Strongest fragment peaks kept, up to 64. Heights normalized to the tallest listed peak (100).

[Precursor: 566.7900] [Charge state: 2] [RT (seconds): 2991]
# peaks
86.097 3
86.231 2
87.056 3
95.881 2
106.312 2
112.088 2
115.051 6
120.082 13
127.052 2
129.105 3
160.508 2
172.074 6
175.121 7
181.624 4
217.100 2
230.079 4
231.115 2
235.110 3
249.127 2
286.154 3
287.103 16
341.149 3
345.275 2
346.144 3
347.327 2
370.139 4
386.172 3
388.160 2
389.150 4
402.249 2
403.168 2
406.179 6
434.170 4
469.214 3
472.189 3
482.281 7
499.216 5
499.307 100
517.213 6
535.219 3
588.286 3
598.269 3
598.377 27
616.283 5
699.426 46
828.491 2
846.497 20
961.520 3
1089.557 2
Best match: GGGDFTVPVQR
Assignment confidence: 99%
Calculated mass: 1131.5673 Da
Mass error: -1.6 ppm
Backbone bonds with an ion: 8 of 10
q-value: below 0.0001
Measured neutral mass: 1131.565 Da
Annotated peaks: a2 = 87.056, imm(R-NH3) = 112.088, b2 = 115.051, imm(F) = 120.082, b3 = 172.074, y1 = 175.121, internal GGD = 230.079, internal FT-H2O = 231.115, internal FT = 249.127, y2-NH3 = 286.154, b4 = 287.103, y3 = 402.249, a5 = 406.179, b5 = 434.170, y4-NH3 = 482.281, y4 = 499.307, b6-H2O = 517.213, b6 = 535.219, y5 = 598.377, b7-H2O = 616.283, y6 = 699.426, y7-H2O = 828.491, y7 = 846.497, y8 = 961.520

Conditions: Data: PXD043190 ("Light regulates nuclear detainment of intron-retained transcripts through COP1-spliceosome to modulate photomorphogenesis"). This one is from Arabidopsis thaliana. Conditions of this sample: genotype: DCS1 overexpression (YFP tag); treatment: immunoprecipitation bait DCS1 (YFP tag). Digestion of the proteins employed trypsin. Fragmentation was carried out by HCD, with Orbitrap Fusion as the instrument.